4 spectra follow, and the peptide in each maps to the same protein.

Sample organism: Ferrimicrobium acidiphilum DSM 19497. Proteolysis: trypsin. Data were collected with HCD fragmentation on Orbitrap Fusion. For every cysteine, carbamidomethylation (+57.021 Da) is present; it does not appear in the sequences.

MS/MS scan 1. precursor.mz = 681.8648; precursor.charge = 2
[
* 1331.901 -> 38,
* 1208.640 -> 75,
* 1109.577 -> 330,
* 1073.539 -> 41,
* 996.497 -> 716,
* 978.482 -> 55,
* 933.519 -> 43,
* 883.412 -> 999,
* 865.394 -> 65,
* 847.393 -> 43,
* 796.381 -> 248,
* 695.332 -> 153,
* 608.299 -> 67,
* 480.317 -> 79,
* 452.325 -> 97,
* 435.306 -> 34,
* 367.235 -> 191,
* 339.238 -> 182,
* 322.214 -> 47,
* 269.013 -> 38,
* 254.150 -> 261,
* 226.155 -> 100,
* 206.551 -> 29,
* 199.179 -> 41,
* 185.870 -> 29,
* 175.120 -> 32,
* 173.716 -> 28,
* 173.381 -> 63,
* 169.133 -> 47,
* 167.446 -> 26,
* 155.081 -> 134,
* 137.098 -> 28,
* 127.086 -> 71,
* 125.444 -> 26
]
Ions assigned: 175.120 y1 +R, 608.299 y6, 695.332 y7 +S, 796.381 y8 +T, 883.412 y9 +S, 996.497 y10 +L, 1109.577 y11 +L, 1208.640 y12 +V, 155.081 b2 +GP, 254.150 b3 +V, 367.235 b4 +L, 480.317 b5 +L, 865.394 y9-H2O, 978.482 y10-H2O, 127.086 a2, 226.155 a3, 339.238 a4, 452.325 a5
Best candidate: GPVLLSTSSTTGSR
Match confidence: 0.99
Could also be: none in contention

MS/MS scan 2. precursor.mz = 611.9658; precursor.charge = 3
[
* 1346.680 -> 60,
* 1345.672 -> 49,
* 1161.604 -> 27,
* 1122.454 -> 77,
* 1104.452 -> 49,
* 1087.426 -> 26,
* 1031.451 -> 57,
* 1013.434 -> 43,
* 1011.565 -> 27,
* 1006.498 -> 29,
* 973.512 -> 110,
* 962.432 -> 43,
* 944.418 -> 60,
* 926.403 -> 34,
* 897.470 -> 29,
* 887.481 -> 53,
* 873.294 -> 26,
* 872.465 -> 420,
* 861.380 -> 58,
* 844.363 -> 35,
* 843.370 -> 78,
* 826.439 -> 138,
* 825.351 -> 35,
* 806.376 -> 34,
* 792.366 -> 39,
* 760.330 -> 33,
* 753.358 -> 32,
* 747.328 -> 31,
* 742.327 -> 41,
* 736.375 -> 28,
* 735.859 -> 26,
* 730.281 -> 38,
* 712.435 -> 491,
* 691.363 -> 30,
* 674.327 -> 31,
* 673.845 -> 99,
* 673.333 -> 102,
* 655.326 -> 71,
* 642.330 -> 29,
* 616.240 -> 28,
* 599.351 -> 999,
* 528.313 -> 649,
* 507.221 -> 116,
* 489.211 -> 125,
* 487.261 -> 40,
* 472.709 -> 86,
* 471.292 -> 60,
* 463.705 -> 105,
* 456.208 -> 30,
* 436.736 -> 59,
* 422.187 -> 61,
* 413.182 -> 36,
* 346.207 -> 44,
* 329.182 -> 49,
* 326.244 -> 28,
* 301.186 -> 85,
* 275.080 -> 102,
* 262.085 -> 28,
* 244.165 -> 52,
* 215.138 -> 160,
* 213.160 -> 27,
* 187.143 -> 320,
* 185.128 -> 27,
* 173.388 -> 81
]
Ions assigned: 244.165 y2 +PK, 301.186 y3 +G, 471.292 y5 +GL, 528.313 y6 +G, 599.351 y7 +A, 712.435 y8 +L, 872.465 y9 +C, 436.736 y9 2+, 973.512 y10 +T, 487.261 y10 2+, 1161.604 y12 +ST, 1345.672 y14 +PS, 753.358 y15 2+ +C, 215.138 b2 +TI, 329.182 b3 +N, 489.211 b4 +C, 760.330 b7 +PSS, 861.380 b8 +T, 962.432 b9 +T, 1122.454 b10 +C, 742.327 b7-H2O, 843.370 b8-H2O, 944.418 b9-H2O, 1104.452 b10-H2O, 187.143 a2, 185.128 int. LA, 262.085 int. TC, 275.080 int. NC, 1346.680 y14 M+1
Best candidate: TINCPSSTTCLAGGLGPK
Match confidence: 0.99
Could also be: none in contention

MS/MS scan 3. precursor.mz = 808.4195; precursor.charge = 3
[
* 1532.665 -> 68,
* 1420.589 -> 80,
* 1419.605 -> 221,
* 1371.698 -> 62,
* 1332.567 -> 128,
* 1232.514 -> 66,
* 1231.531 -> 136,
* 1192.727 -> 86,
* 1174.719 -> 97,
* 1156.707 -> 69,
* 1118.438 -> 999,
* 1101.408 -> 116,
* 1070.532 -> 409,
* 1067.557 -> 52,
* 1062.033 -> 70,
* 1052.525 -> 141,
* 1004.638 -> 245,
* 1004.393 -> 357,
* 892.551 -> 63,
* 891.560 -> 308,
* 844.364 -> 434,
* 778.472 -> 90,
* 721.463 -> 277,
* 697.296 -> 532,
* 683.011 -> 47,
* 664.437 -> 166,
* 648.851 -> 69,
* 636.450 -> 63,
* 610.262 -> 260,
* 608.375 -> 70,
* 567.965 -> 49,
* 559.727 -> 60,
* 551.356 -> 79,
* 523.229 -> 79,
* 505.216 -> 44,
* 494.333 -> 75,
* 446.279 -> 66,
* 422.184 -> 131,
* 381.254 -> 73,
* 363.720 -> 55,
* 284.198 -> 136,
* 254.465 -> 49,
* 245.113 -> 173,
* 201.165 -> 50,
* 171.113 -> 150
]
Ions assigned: 422.184 y3 +SCR, 523.229 y4 +T, 610.262 y5 +S, 697.296 y6 +S, 844.364 y7 +F, 1004.393 y8 +C, 1118.438 y9 +N, 559.727 y9 2+, 1231.531 y10 +I, 1332.567 y11 +T, 1419.605 y12 +S, 1532.665 y13 +I, 1070.532 y20 2+, 171.113 b2 +VA, 284.198 b3 +L, 381.254 b4 +P, 494.333 b5 +L, 551.356 b6 +G, 664.437 b7 +L, 721.463 b8 +G, 778.472 b9 +G, 891.560 b10 +L, 1004.638 b11 +I, 1192.727 b13 +ST, 505.216 y4-H2O, 1101.408 y9-NH3, 1062.033 y20-NH3 2+, 1174.719 b13-H2O
Best candidate: VALPLGLGGLISTINCFSSTSCR
Match confidence: 0.99
Could also be: none in contention

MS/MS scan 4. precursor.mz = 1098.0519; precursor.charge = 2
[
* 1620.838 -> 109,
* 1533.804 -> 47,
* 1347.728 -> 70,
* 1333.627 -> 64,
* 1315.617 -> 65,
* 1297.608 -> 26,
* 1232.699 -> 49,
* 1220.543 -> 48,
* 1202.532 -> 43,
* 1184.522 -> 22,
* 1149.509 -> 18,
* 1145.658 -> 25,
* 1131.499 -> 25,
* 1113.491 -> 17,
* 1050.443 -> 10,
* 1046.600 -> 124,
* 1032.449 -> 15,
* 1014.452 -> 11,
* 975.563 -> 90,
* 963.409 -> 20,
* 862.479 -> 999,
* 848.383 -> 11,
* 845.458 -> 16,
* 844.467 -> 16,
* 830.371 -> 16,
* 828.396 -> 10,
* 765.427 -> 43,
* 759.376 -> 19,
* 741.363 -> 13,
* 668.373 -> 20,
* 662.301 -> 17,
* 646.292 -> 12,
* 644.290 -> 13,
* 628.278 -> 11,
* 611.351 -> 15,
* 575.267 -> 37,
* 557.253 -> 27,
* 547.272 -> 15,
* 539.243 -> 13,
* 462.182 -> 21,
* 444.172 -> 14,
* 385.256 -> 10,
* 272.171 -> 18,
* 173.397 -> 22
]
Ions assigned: 272.171 y2 +PR, 385.256 y3 +L, 611.351 y5 +PE, 668.373 y6 +G, 765.427 y7 +P, 862.479 y8 +P, 975.563 y9 +L, 1046.600 y10 +A, 1145.658 y11 +V, 1232.699 y12 +S, 1347.728 y13 +D, 1533.804 y14 +W, 1620.838 y15 +S, 462.182 b5, 575.267 b6 +I, 662.301 b7 +S, 848.383 b8 +W, 963.409 b9 +D, 1050.443 b10 +S, 1149.509 b11 +V, 1220.543 b12 +A, 1333.627 b13 +L, 844.467 y8-H2O, 845.458 y8-NH3, 444.172 b5-H2O, 557.253 b6-H2O, 644.290 b7-H2O, 830.371 b8-H2O, 1131.499 b11-H2O, 1202.532 b12-H2O, 1315.617 b13-H2O, 547.272 a6
Best candidate: STDTGISWDSVALPPGPELPR
Match confidence: 0.99
Could also be: none in contention

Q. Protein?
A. Ycf48-like protein (hcf1361, A0A0D8FWB3).

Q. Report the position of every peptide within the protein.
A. VALPLGLGGLISTINCFSSTSCR (67-89), STDTGISWDSVALPPGPELPR (254-274), TINCPSSTTCLAGGLGPK (282-299), GPVLLSTSSTTGSR (407-420).

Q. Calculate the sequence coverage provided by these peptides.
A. 76 of 456 residues (17%).